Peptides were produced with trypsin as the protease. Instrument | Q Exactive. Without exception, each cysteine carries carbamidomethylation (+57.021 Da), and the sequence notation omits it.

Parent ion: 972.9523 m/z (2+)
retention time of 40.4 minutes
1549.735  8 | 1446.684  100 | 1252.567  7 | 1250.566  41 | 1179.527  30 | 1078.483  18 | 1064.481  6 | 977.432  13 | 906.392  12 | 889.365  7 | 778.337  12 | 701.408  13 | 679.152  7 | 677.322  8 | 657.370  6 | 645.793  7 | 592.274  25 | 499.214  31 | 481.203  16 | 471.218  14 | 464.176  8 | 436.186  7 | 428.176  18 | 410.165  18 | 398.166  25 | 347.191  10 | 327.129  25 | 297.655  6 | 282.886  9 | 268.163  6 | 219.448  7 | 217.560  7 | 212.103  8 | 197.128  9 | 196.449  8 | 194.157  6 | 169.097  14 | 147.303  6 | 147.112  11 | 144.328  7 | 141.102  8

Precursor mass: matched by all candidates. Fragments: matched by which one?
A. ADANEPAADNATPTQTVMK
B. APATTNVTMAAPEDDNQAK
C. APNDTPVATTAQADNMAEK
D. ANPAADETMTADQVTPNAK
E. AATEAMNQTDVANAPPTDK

C.

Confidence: firm, 99%
Identified fragments:
147.112 y1
347.191 y3
592.274 y5
778.337 y7
906.392 y8
977.432 y9
1078.483 y10
1179.527 y11
1250.566 y12
1446.684 y14
169.097 b2
398.166 b4
499.214 b5
889.365 y8-NH3
481.203 b5-H2O
677.322 b7-H2O
141.102 a2
471.218 a5
197.128 internal PV
212.103 internal PN
268.163 internal PVA
327.129 internal PND
428.176 internal PNDT